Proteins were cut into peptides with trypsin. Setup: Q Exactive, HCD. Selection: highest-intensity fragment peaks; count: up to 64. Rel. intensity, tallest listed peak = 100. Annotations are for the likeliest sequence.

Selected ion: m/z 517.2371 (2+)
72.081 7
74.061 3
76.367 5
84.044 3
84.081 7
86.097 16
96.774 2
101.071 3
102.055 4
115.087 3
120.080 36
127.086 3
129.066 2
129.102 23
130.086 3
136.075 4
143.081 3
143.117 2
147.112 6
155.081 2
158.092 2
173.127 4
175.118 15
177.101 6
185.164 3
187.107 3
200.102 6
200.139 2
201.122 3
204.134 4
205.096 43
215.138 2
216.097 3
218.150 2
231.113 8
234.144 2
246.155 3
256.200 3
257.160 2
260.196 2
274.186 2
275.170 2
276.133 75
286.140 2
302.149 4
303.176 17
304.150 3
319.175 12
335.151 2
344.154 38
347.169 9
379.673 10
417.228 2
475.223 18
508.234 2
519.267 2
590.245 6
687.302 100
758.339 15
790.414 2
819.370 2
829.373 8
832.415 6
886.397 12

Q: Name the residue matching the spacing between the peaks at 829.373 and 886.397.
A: A difference of 57.024 is observed; it matches glycine (G), residue mass 57.021.

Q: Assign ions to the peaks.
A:
  101.07 int(GA-CO)
  115.09 int(AA-CO)
  120.08 F immonium
  129.07 int(GA)
  143.08 int(AA)
  158.09 y1-NH3
  175.12 y1
  177.10 a2
  200.10 int(GAA)
  205.10 b2
  246.16 y2
  276.13 b3
  303.18 y3
  319.18 a4
  335.15 y7-H2O 2+
  344.15 y7 2+
  347.17 b4
  379.67 y8 2+
  475.22 y5
  508.23 precursor-H2O 2+
  590.25 y6
  687.30 y7
  758.34 y8
  829.37 y9
  886.40 y10

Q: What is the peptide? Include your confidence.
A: {"FGAAPDGDGAR": 0.99}

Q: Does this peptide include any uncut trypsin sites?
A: None were missed.